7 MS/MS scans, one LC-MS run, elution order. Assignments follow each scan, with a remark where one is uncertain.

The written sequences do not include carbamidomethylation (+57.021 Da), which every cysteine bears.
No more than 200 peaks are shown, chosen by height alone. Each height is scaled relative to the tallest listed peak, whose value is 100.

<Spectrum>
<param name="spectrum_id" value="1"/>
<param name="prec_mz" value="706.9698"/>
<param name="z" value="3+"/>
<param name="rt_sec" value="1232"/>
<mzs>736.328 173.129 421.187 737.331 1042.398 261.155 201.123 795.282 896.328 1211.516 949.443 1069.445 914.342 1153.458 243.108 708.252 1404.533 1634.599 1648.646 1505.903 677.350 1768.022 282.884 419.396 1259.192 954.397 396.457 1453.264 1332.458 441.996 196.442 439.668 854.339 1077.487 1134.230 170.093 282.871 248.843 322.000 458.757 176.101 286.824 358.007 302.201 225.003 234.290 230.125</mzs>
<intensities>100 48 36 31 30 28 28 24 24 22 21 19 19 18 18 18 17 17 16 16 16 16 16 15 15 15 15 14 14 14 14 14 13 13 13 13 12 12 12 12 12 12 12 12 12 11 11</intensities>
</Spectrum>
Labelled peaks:
y2	261.155
y3	421.187
y6	736.328
y6 M+1	737.331
b7-H2O	795.282
b8-H2O	896.328
b8	914.342
y8	949.443
b9	1042.398
y9	1077.487
Best hit: ENCNHASTQQNVSDLCNK
Posterior probability: 90%
Lower-ranked matches: none in contention

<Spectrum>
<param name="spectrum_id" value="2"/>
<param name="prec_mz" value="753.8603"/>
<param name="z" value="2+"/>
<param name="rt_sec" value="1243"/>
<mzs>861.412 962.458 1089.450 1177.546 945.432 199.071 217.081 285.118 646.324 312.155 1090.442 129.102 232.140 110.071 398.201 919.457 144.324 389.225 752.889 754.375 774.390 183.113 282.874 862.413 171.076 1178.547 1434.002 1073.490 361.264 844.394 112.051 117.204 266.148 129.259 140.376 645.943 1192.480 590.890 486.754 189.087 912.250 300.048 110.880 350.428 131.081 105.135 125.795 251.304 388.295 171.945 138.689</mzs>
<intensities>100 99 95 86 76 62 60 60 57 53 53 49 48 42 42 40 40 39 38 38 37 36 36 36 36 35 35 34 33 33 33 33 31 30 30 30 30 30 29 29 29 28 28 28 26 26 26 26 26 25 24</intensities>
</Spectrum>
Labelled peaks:
a2	189.087
b2-H2O	199.071
b2	217.081
y2	232.140
b3-H2O	312.155
y3	389.225
y5	646.324
y6	774.390
y7-NH3	844.394
b9	861.412
b9 M+1	862.413
y8-NH3	945.432
y8	962.458
y10-NH3	1073.490
y11	1177.546
y11 M+1	1178.547
Best hit: ESLSGATSQQER[Deamidated]GR
Posterior probability: 90%
Lower-ranked matches: none in contention

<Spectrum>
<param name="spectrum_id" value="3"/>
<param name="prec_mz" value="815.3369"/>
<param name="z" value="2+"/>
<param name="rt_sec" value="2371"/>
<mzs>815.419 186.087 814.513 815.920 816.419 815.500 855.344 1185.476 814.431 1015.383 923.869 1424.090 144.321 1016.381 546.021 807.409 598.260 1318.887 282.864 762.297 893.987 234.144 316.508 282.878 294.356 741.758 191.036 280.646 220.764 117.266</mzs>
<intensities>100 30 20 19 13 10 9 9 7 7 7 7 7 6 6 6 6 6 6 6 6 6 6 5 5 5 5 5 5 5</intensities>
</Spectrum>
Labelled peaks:
b2	186.087
y2	234.144
b6-NH3	598.260
y8	855.344
y9	1015.383
y9 M+1	1016.381
y11	1185.476
Best hit: GQVCGLCGNYDGN[Deamidated]SK
Posterior probability: 70%
Lower-ranked matches: GQVCGLCGN[Deamidated]YDGNSK, 15%
The peaks do not settle the modification site.

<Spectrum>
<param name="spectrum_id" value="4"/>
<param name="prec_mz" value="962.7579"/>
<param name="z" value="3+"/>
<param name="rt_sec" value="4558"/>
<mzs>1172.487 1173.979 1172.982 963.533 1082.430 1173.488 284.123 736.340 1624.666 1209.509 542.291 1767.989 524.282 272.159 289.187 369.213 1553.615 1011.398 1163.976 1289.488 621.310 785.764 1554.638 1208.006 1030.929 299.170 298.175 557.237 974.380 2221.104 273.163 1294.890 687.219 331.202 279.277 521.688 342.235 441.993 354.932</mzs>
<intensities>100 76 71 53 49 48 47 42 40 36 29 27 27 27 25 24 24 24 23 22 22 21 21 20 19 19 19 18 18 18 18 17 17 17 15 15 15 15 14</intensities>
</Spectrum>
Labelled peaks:
b3	272.159
internal-PAD	284.123
internal-GLQ	299.170
b6-H2O	524.282
b6	542.291
internal-PADLC	557.237
y5	621.310
y6	736.340
y17^2	974.380
y8	1011.398
y18^2	1030.929
y9	1082.430
y21-NH3^2	1163.976
y21^2	1172.487
y21^2 M+1	1172.982
y21^2 M+2	1173.488
y22^2	1208.006
y14	1553.615
y15	1624.666
Best hit: TGLQAAPADLCYAGAEDVACDDCTGRK selected as M+1
Posterior probability: 90%
Lower-ranked matches: none in contention

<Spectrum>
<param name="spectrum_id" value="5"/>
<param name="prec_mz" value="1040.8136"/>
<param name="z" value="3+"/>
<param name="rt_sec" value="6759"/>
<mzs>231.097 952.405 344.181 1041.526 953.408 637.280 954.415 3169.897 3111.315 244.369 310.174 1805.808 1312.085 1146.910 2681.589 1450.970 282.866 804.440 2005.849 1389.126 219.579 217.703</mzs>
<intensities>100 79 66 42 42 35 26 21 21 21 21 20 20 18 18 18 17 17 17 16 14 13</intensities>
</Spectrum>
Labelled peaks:
b2	231.097
y2	310.174
b3	344.181
y5	637.280
y8	952.405
y8 M+1	953.408
y8 M+2	954.415
y24^2	1389.126
Best hit: TELISVSEVHPSRLQDN[Deamidated]MMPMSPDDYK
Posterior probability: 45%
Lower-ranked matches: TELISVSEVHPSRLQ[Deamidated]DNMMPMSPDDYK, 10%

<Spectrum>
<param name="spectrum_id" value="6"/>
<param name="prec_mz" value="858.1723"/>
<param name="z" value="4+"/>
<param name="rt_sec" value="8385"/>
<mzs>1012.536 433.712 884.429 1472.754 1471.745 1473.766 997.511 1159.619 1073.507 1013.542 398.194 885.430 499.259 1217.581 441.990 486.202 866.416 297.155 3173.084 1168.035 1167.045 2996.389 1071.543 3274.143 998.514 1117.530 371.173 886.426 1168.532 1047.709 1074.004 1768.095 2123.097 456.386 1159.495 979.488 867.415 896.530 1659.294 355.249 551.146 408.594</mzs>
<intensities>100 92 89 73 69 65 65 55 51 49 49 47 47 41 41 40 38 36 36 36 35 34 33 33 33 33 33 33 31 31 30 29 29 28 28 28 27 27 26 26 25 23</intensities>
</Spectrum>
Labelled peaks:
internal-PLC	371.173
b8-H2O^2	398.194
b9-H2O^2	433.712
internal-PLCD	486.202
b10^2	499.259
b9-H2O	866.416
b9-H2O M+1	867.415
b9	884.429
b9 M+1	885.430
b9 M+2	886.426
b10	997.511
b10 M+1	998.514
y9	1012.536
y9 M+1	1013.542
y10	1159.619
y21^2	1167.045
y13	1471.745
y13 M+1	1472.754
y13 M+2	1473.766
Best hit: HMSSILGSALVTSPLCDGMPTNFPSPEELRGK selected as M+1
Posterior probability: 60%
Lower-ranked matches: none in contention

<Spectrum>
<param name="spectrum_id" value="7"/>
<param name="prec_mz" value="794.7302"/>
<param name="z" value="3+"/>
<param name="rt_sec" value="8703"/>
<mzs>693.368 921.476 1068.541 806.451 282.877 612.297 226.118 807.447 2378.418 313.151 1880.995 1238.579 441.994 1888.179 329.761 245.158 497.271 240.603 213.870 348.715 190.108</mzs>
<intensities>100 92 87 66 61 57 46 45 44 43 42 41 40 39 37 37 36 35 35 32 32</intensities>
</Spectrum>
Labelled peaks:
b2	226.118
b3	313.151
b5	497.271
b6	612.297
y6	693.368
y7	806.451
y7 M+1	807.447
y8	921.476
y9	1068.541
Best hit: PQSALDAVSSMNLFDLGGQYLR
Posterior probability: 90%
Lower-ranked matches: none in contention

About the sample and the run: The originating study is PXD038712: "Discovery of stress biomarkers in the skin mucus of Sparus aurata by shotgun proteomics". The origin of the sample is Sparus aurata. Experimental condition: material: skin mucus; treatment: hypoxia. Digest: trypsin. Instrument for these spectra: Q Exactive.